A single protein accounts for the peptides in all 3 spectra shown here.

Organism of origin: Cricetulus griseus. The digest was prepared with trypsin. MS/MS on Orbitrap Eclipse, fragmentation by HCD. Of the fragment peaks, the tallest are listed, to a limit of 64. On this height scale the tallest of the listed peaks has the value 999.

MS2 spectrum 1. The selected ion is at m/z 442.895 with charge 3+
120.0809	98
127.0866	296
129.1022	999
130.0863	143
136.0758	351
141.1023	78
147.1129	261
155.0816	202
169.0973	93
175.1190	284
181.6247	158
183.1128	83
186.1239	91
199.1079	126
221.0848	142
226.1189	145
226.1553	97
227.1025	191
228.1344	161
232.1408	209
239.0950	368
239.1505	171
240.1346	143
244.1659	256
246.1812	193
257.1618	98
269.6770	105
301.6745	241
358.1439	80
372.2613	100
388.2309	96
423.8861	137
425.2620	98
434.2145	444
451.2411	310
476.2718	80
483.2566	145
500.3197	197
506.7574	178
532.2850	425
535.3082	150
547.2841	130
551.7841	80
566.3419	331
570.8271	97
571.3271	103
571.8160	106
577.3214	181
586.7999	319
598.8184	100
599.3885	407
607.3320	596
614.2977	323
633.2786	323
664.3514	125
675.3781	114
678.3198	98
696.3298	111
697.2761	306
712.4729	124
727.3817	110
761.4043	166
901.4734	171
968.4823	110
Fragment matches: 175.1190 = y_1 +R, 232.1408 = y_2 +G, 547.2841 = y_5 +LSD, 675.3781 = y_6 +K, 901.4734 = y_8 +PE, 451.2411 = y_8^2+, 586.7999 = y_11^2+ +AAE, 423.8861 = y_12^3+ +P, 155.0816 = b_2 +GP, 226.1189 = b_3 +A, 506.7574 = y_9-H2O^2+, 127.0866 = a_2
Top hit: GPAAEPEKLSDGR
How sure: 99%
Likely co-fragmented peptide: GKAPEMIVQKPK/3 at m/z 442.59, with 147.1129 = y_1, 186.1239 = b_2, 244.1659 = y_2, 257.1618 = b_3, 372.2613 = y_3, 483.2566 = b_5, 500.3197 = y_4, 599.3885 = y_5, 614.2977 = b_6, 712.4729 = y_6, 727.3817 = b_7

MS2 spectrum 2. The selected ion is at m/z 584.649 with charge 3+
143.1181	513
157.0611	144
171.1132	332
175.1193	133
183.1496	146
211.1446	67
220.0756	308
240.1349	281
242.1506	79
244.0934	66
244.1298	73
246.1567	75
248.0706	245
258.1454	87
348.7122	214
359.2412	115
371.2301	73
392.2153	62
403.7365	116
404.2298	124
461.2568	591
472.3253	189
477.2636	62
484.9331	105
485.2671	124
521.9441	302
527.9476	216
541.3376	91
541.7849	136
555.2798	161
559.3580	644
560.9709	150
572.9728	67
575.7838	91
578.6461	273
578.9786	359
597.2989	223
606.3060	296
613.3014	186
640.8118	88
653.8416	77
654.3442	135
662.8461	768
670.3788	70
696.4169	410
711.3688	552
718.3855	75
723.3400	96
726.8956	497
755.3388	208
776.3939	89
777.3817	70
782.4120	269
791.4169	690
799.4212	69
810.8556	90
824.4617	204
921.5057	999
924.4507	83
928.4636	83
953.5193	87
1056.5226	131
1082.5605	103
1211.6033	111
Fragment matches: 175.1193 = y_1 +R, 246.1567 = y_2 +A, 359.2412 = y_3 +L, 472.3253 = y_4 +L, 559.3580 = y_5 +S, 696.4169 = y_6 +H, 348.7122 = y_6^2+, 953.5193 = y_8 +EQ, 477.2636 = y_8^2+, 1082.5605 = y_9 +E, 541.7849 = y_9^2+, 1211.6033 = y_10 +E, 606.3060 = y_10^2+, 662.8461 = y_11^2+ +L, 726.8956 = y_12^2+ +K, 484.9331 = y_12^3+, 791.4169 = y_13^2+ +E, 527.9476 = y_13^3+, 560.9709 = y_14^3+ +V, 171.1132 = b_2 +AV, 541.3376 = b_5 +EKL, 670.3788 = b_6 +E, 799.4212 = b_7 +E, 928.4636 = b_8 +E, 1056.5226 = b_9 +Q, 597.2989 = b_10^2+ +H, 640.8118 = b_11^2+ +S, 403.7365 = y_7-H2O^2+, 404.2298 = y_7-NH3^2+, 653.8416 = y_11-H2O^2+, 718.3855 = y_12-NH3^2+, 782.4120 = y_13-H2O^2+, 143.1181 = a_2, 578.6461 = precursor-H2O^3+, 578.9786 = precursor-NH3^3+, 240.1349 = internal EK-H2O, 258.1454 = internal EK, 371.2301 = internal EKL, 485.2671 = y_12^3+ isotope
Top hit: AVEKLEEEQHSLLAR
How sure: 99%
Likely co-fragmented peptide: C[Carbamidomethyl]SPIGVYTSGK/2 at m/z 584.79, with 248.0706 = b_2, 392.2153 = y_4, 555.2798 = y_5, 654.3442 = y_6, 711.3688 = y_7, 921.5057 = y_9

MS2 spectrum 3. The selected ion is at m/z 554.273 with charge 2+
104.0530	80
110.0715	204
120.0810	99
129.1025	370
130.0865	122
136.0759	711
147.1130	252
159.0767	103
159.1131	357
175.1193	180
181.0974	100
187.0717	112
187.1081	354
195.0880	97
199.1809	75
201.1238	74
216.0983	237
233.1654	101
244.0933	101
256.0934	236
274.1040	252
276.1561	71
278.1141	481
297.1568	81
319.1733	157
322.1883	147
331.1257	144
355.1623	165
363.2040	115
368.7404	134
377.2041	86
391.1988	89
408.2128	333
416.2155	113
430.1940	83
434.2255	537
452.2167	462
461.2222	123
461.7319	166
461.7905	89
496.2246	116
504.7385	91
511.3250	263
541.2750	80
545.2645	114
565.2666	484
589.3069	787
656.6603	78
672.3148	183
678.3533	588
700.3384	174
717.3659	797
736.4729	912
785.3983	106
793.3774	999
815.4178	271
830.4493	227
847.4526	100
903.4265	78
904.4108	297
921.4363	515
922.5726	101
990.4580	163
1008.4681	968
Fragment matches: 147.1130 = y_1 +K, 276.1561 = y_2 +E, 377.2041 = y_3 +T, 434.2255 = y_4 +G, 565.2666 = y_5 +M, 678.3533 = y_6 +L, 793.3774 = y_7 +D, 921.4363 = y_8 +Q, 461.2222 = y_8^2+, 1008.4681 = y_9 +S, 504.7385 = y_9^2+, 187.1081 = b_2 +VS, 430.1940 = b_4 +QD, 129.1025 = y_1-H2O, 130.0865 = y_1-NH3, 416.2155 = y_4-H2O, 903.4265 = y_8-H2O, 904.4108 = y_8-NH3, 452.2167 = y_8-H2O^2+, 990.4580 = y_9-H2O, 496.2246 = y_9-NH3^2+, 297.1568 = b_3-H2O, 159.1131 = a_2, 545.2645 = precursor-H2O^2+, 159.0767 = internal GT, 216.0983 = internal SQ, 244.0933 = internal QD, 331.1257 = internal SQD, 104.0530 = M immonium
Top hit: VSQDLMGTEK
How sure: 99%

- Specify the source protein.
  IKBKB interacting protein (Ikbip, G3I2N0).

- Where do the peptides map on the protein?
  GPAAEPEKLSDGR (14-26), AVEKLEEEQHSLLAR (234-248), VSQDLMGTEK (283-292).

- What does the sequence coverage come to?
  38 of its 373 residues (10%).